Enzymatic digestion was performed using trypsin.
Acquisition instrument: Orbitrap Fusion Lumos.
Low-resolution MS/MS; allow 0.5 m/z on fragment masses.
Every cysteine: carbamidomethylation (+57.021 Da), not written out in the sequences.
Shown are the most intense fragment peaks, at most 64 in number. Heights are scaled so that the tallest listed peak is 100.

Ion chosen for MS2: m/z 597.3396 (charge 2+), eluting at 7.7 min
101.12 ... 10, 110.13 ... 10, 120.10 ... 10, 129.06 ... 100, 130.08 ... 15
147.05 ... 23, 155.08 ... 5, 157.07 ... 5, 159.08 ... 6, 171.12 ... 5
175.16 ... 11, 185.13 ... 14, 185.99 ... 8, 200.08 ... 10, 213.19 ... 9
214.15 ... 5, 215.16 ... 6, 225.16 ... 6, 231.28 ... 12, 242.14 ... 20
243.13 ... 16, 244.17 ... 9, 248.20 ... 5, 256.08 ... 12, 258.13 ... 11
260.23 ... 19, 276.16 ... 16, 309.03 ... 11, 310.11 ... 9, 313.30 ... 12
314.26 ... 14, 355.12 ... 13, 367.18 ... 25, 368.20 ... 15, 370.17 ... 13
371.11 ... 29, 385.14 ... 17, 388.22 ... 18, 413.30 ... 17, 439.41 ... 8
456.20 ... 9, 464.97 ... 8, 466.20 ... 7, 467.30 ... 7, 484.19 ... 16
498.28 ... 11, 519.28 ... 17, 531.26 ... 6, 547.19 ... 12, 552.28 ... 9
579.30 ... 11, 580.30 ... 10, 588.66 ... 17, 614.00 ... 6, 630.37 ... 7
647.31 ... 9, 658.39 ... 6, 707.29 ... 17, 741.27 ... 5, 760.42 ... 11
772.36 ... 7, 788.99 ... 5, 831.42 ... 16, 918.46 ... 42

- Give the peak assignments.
  147.05 [y1], 260.23 [y2], 388.22 [y3], 519.28 [y4], 647.31 [y5], 760.42 [y6], 831.42 [y7], 918.46 [y8], 276.16 [b2], 547.19 [b5], 129.06 [y1-H2O], 242.14 [y2-H2O], 370.17 [y3-H2O], 630.37 [y5-NH3], 258.13 [b2-H2O], 658.39 [b6-NH3], 101.12 [a1], 248.20 [a2], 120.10 [imm F]

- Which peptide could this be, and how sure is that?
  KFSAIQMQLK
Est. probability: 99%

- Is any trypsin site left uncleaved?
  The sequence shows 1: after K1.